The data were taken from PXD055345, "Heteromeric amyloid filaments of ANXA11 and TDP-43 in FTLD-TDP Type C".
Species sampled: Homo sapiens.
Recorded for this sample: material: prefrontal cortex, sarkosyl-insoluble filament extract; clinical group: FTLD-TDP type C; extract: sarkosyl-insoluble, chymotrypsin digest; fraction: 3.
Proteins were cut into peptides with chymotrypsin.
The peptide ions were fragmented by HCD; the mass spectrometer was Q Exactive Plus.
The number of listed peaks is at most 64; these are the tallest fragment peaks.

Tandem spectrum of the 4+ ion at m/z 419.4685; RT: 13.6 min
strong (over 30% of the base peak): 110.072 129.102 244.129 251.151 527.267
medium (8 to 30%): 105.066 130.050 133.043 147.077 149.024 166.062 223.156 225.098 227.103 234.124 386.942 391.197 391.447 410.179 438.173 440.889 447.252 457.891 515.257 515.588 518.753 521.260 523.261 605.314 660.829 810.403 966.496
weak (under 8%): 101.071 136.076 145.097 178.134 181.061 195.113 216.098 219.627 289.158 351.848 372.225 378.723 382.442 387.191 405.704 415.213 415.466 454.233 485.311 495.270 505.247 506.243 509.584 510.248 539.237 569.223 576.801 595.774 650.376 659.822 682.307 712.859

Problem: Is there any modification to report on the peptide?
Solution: Yes, specifically carbamidomethylation on C7.

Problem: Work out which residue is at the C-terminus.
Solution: Glutamine, symbol Q.

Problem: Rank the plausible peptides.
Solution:
* IHSQGVC(cam)HRDIKPQ	99%

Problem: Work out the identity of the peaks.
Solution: y1 (147.077), y2 (244.129), y3 (372.225), y4 (485.311), y6(2+) (378.723), y7(2+) (447.252), y8(2+) (527.267), y8(3+) (351.848), y9(2+) (576.801), y10(2+) (605.314), y12(2+) (712.859), y13(3+) (521.260), y13(4+) (391.197), b2 (251.151), b5 (523.261), b10(2+) (595.774), y1-17 (130.050), y2-17 (227.103), y8-17(2+) (518.753), y11-17(2+) (660.829), b5-18 (505.247), a2 (223.156), a5 (495.270), parent-17(4+) (415.213), int SQ (216.098), int HS (225.098), int HSQG (410.179), int C(cam)HRD (569.223), imm. Q (101.071), imm. H (110.072), imm. C(cam) (133.043), y13(4+) isotope (391.447), parent-17(4+) isotope (415.466)